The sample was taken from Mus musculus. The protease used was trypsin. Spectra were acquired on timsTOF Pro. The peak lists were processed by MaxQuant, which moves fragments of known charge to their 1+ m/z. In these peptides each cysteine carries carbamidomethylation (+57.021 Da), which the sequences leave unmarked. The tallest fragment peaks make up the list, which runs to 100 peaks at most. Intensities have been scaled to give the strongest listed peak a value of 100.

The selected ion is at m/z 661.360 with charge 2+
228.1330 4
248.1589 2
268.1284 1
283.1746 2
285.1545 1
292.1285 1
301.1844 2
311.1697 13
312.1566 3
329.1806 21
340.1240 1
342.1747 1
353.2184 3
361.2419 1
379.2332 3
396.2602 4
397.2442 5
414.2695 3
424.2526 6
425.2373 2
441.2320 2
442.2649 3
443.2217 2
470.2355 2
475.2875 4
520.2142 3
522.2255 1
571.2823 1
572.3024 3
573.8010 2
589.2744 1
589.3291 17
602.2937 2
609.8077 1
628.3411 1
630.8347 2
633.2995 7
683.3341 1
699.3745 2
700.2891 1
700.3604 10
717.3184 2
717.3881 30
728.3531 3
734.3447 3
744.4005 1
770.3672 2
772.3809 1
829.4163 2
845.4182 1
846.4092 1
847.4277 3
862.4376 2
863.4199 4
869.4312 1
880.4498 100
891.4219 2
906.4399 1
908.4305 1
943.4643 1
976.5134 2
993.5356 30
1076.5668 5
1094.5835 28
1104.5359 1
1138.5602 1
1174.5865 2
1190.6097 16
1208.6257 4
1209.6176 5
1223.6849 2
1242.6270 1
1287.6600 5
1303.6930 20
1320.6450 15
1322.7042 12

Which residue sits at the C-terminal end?
Lysine, i.e. K.

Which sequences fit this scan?
LNTIYQNNLTK, probability 99%

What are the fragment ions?
228.1330 = b2, 248.1589 = y2, 292.1285 = int YQ, 301.1844 = a3, 311.1697 = b3-H2O, 312.1566 = b3-NH3, 329.1806 = b3, 342.1747 = int NNL, 361.2419 = y3, 414.2695 = a4, 424.2526 = b4-H2O, 425.2373 = b4-NH3, 442.2649 = b4, 443.2217 = int NNLT, 470.2355 = int QNNL, 475.2875 = y4, 520.2142 = int YQNN, 572.3024 = y5-NH3, 589.3291 = y5, 699.3745 = y6-H2O, 700.3604 = y6-NH3, 717.3881 = y6, 829.4163 = b7-H2O, 847.4277 = b7, 862.4376 = y7-H2O, 863.4199 = y7-NH3, 880.4498 = y7, 943.4643 = b8-H2O, 976.5134 = y8-NH3, 993.5356 = y8, 1076.5668 = y9-H2O, 1094.5835 = y9, 1190.6097 = y10-H2O, 1208.6257 = y10